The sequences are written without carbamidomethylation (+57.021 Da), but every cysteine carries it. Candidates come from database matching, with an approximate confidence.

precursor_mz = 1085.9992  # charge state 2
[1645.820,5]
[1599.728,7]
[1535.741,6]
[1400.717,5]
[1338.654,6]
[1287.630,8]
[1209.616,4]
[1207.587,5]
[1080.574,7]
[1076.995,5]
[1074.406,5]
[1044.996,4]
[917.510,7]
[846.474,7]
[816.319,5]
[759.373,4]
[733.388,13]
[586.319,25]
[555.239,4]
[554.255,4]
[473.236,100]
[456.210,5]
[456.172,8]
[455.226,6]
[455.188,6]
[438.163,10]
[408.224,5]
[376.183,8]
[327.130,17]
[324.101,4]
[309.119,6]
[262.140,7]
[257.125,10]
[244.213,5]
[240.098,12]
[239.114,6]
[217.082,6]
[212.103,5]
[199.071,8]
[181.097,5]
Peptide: QQSEVNM(+15.99)EEYALFLPNDK
Estimated probability: 0.99
PTMs: oxidation on M7 | Elemental formula: C94H143N23O34S | Calculated monoisotopic mass: 2169.9889 Da | Error: -2.3 ppm | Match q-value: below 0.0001 | Species: Entamoeba histolytica | Precursor neutral mass: 2169.984 Da | Order taken from the database: S3-V5, N6-M7, D17-K18
Ion assignments: {"262.140": "y2", "376.183": "y3", "473.236": "y4", "586.319": "y5", "733.388": "y6", "846.474": "y7", "917.510": "y8", "1080.574": "y9", "1209.616": "y10", "1338.654": "y11", "1599.728": "y13", "257.125": "b2", "455.226": "y4-H2O", "456.210": "y4-NH3", "1535.741": "y13-CH4SO", "239.114": "b2-H2O", "240.098": "b2-NH3", "327.130": "b3-NH3", "455.188": "b4-H2O", "456.172": "b4-NH3", "554.255": "b5-H2O", "555.239": "b5-NH3", "816.319": "b7-NH3", "1074.406": "b9-NH3", "1076.995": "precursor-H2O 2+", "199.071": "internal SE-H2O", "212.103": "internal PN", "217.082": "internal SE"}

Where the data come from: Organism(s): Entamoeba histolytica HM-1:IMSS. Sample conditions: strain: HM-1:IMSS; material: trophozoites; genotype: HA-EhRacM overexpression; treatment: DSP crosslinking; medium: BIS medium; extract: anti-HA co-immunoprecipitation eluate. Digested with trypsin. Instrument for these spectra: Orbitrap Fusion Lumos.